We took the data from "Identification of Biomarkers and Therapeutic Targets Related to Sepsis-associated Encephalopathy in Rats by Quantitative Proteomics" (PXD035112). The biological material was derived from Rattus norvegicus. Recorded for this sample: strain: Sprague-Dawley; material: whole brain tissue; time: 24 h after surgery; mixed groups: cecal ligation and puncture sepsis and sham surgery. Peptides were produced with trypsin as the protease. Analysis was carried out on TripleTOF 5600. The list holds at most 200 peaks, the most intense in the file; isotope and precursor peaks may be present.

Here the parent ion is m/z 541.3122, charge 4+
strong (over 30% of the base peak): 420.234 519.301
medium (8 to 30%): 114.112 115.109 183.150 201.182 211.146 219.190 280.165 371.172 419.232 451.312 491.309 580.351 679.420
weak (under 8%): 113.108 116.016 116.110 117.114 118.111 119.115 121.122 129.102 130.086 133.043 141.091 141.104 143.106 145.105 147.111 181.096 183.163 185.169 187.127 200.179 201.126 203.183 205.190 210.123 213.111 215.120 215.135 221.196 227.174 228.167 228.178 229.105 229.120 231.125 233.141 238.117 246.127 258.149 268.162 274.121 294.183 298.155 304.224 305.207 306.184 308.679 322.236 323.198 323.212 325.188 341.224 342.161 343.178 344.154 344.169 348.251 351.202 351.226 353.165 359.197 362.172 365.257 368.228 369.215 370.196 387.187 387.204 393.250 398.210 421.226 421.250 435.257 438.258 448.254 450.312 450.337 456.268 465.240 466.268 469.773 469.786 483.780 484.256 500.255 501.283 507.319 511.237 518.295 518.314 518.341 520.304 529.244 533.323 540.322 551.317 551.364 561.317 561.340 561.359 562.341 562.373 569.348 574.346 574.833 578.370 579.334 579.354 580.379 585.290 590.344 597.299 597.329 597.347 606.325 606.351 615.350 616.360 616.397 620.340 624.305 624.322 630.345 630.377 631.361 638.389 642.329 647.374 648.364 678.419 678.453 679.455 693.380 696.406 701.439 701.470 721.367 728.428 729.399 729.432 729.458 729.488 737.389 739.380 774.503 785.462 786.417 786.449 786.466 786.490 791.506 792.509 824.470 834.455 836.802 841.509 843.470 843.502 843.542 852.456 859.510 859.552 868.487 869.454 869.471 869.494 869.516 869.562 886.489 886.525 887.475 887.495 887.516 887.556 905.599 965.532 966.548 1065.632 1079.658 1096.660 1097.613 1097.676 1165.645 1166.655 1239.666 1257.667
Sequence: [+304.2054]-DVPLGTPLC[+57.0215]IIVEK[+304.2054] 99%
Mods: an iTRAQ 8-plex tag on the N-terminus, carbamidomethylation on C9 and an iTRAQ 8-plex tag on K14 | Share of listed intensity explained: 52% | Bond coverage: 12 of 13 | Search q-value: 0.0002 | Source protein: Dihydrolipoyllysine-residue acetyltransferase component of pyruvate dehydrogenase complex, mitochondrial (Dlat, P08461) | Species: Rattus norvegicus | Order not fixed by the main ion series: P7-L8
Peak assignments:
tag reporter: 113.108
tag reporter: 114.112
tag reporter: 115.109
tag reporter: 116.110
tag reporter: 117.114
tag reporter: 118.111
tag reporter: 119.115
tag reporter: 121.122
immonium C(cam): 133.043
int. II: 227.174
int. LC[+57.0215]-CO: 246.127
int. PLG: 268.162
int. LC[+57.0215]: 274.121
int. PLC[+57.0215]: 371.172
int. LC[+57.0215]I: 387.204
b1: 420.234
y1: 451.312
int. PLC[+57.0215]I: 484.256
a2: 491.309
b2: 519.301
b2 isotope: 520.304
y6++: 533.323
y2-H2O: 562.341
y2: 580.351
b3: 616.360
y8++: 638.389
y3: 679.420
int. PLC[+57.0215]IIV: 696.406
b4: 729.458
y4-H2O: 774.503
b5: 786.466
y4: 792.509
a6: 859.510
b6-H2O: 869.494
b6: 887.516
y5: 905.599
b7-H2O: 966.548
y6: 1065.632
b9-H2O: 1239.666
b9: 1257.667